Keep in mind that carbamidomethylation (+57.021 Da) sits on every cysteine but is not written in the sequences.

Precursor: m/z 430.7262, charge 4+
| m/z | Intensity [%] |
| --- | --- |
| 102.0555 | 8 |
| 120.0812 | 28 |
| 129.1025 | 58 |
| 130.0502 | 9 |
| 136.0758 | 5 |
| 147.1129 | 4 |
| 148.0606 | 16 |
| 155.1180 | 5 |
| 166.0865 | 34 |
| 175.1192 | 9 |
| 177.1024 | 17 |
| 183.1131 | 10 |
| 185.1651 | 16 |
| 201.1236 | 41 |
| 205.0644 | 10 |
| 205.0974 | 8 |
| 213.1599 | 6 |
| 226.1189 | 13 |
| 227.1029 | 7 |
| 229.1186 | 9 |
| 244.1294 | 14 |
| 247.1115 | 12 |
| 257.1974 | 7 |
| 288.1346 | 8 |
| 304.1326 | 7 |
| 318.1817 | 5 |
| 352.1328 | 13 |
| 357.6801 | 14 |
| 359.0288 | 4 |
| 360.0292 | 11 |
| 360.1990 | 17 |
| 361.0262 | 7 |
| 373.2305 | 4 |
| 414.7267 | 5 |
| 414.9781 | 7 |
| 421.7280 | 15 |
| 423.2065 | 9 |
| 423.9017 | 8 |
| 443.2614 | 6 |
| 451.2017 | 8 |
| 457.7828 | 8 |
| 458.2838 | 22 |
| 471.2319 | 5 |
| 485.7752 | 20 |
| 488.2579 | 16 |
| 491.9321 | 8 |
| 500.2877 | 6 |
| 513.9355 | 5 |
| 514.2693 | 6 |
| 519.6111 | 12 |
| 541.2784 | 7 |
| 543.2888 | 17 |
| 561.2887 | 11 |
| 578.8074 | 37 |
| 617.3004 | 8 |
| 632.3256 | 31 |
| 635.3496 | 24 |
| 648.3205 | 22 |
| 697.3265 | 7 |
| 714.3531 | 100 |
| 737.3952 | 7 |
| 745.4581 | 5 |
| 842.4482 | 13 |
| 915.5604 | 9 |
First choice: VM[Oxidation]GFLADKKPEQGQR
ID confidence: firm
Competing matches: none found
Modified residues: oxidation on M2; Chemical formula: C74H122N22O23S; Bond coverage: 12 of 14; Protein's organism: Homo sapiens; Neutral mass: 1718.876 Da; Residues the ladder does not order: V1-M2, G13-Q14
Matched peaks: 175.1192 (y(1)), 360.1990 (y(3)), 488.2579 (y(4)), 617.3004 (y(5)), 714.3531 (y(6)), 357.6801 (y(6) 2+), 842.4482 (y(7)), 421.7280 (y(7) 2+), 485.7752 (y(8) 2+), 543.2888 (y(9) 2+), 578.8074 (y(10) 2+), 635.3496 (y(11) 2+), 423.9017 (y(11) 3+), 737.3952 (y(13) 2+), 491.9321 (y(13) 3+), 247.1115 (b(2)), 304.1326 (b(3)), 451.2017 (b(4)), 471.2319 (y(4)-NH3), 697.3265 (y(6)-NH3), 183.1131 (b(2)-CH4SO), 500.2877 (b(5)-CH4SO), 423.2065 (a(4)), 414.7267 (precursor-CH4SO 4+), 177.1024 (internal-GF-CO), 205.0644 (internal-M[Oxidation]G), 205.0974 (internal-GF), 227.1029 (internal-PE), 244.1294 (internal-DK), 257.1974 (internal-KK), 318.1817 (internal-GFL), 352.1328 (internal-M[Oxidation]GF), 443.2614 (internal-ADKK), 102.0555 (imm. E), 120.0812 (imm. F), 414.9781 (precursor-CH4SO 4+ iso1)

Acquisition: In terms of species, the sample is from Homo sapiens. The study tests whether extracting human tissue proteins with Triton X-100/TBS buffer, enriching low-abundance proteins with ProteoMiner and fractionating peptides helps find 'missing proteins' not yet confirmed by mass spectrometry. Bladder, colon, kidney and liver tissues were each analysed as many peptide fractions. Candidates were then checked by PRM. Recorded for this sample: material: bladder tissue; method: LC-MS/MS, Q Exactive HF. Digestion of the proteins employed trypsin. Fragmentation | HCD.